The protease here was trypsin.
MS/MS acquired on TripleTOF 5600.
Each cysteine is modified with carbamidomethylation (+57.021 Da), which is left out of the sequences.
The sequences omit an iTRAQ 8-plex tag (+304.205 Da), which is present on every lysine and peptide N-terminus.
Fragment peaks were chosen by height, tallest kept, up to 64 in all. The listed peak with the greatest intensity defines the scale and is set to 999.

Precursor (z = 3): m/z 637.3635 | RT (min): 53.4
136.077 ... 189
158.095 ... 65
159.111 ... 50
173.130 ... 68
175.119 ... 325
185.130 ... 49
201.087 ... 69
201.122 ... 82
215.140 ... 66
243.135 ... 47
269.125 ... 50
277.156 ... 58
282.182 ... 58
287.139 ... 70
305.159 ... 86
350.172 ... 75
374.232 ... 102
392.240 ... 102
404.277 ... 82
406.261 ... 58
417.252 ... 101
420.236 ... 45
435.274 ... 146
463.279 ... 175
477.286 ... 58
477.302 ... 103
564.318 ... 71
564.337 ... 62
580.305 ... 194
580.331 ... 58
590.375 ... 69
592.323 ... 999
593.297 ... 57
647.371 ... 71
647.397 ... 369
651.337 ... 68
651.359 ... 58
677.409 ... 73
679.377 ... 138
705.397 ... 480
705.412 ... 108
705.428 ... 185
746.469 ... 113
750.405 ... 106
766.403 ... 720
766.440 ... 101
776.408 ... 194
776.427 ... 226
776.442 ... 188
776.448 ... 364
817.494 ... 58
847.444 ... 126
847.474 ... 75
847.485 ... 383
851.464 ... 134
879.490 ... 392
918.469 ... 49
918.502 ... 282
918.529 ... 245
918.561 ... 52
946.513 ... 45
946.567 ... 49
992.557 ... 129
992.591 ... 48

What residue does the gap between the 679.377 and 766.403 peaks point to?
The step is 87.026; serine (S) has residue mass 87.032 and matches it.

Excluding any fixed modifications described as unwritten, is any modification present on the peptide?
No, none.

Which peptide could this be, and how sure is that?
SAELAAALLSVYLER
ID confidence: confident, 99%

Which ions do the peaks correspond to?
175.12	y1 +R
417.25	y3 +LE
580.31	y4 +Y
679.38	y5 +V
766.40	y6 +S
879.49	y7 +L
992.59	y8 +L
392.24	b1 +S
463.28	b2 +A
592.32	b3 +E
705.41	b4 +L
776.45	b5 +A
847.49	b6 +A
918.53	b7 +A
158.10	y1-NH3
287.14	y2-NH3
564.34	a3
173.13	int LS-CO
185.13	int LA
201.09	int AE
201.12	int LS
215.14	int EL-CO
243.14	int EL
277.16	int YL
350.17	int SVY
136.08	imm Y